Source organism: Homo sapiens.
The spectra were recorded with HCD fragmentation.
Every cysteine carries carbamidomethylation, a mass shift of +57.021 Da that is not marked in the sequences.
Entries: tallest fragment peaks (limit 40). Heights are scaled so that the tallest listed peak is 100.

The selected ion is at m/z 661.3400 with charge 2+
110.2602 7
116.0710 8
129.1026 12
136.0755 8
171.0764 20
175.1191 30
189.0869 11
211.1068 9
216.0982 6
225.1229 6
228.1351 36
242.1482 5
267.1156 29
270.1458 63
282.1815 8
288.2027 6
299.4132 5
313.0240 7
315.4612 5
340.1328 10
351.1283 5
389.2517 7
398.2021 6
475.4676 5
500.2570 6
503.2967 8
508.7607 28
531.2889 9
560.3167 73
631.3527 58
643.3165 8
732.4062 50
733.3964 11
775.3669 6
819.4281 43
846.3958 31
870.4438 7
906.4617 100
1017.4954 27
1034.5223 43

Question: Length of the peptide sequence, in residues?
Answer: Peptide length = 13 residues.

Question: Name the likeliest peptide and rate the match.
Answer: STVQSSTAGNTLR (prob. 99%)

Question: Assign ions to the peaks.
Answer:
175.1191	y1
288.2027	y2
389.2517	y3
503.2967	y4
560.3167	y5
631.3527	y6
732.4062	y7
819.4281	y8
906.4617	y9
1034.5223	y10
189.0869	b2
1017.4954	y10-NH3
508.7607	y10-H2O^2+
171.0764	b2-H2O
270.1458	b3-H2O
398.2021	b4-H2O
216.0982	internal QS
228.1351	internal VQ

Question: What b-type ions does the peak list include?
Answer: b2.